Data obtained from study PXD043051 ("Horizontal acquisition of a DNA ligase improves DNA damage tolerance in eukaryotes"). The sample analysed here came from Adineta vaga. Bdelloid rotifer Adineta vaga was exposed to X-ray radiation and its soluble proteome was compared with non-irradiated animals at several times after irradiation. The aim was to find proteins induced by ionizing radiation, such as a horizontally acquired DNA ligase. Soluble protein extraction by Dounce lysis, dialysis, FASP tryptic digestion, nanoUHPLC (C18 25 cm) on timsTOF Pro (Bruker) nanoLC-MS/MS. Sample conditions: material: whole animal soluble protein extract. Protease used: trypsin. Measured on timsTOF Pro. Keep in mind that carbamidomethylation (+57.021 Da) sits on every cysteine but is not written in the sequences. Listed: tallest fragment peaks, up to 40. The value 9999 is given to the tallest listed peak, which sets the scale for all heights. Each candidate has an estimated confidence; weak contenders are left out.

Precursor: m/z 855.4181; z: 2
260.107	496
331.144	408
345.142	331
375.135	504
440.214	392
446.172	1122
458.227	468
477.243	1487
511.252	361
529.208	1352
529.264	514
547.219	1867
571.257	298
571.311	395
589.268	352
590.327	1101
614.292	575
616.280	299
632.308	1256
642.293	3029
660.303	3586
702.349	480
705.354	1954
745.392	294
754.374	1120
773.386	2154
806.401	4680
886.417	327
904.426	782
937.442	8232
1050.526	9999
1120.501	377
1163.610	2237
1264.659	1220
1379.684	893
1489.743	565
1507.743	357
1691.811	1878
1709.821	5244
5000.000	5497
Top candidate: AMGADTIIMTDISQSR (secure)
Modified residues: none
Chemical formula: C69H120N20O26S2
Calculated monoisotopic mass: 1708.8124 Da
Bond coverage: 11 of 15
Residues the ladder does not order: A1-M2, S13-R16
Fragment ions: y4 at 477.243 | y5 +I at 590.327 | y6 +D at 705.354 | y7 +T at 806.401 | y8 +M at 937.442 | y9 +I at 1050.526 | y10 +I at 1163.610 | y11 +T at 1264.659 | y12 +D at 1379.684 | y14 +GA at 1507.743 | y14++ at 754.374 | b3 +AMG at 260.107 | b4 +A at 331.144 | b5 +D at 446.172 | b6 +T at 547.219 | b7 +I at 660.303 | b8 +I at 773.386 | b9 +M at 904.426 | b11 +TD at 1120.501 | y14-H2O at 1489.743 | b6-H2O at 529.208 | b7-H2O at 642.293 | b9-H2O at 886.417 | a7 at 632.308 | a8 at 745.392 | precursor at 1709.821 | GADT internal at 345.142 | MGAD internal at 375.135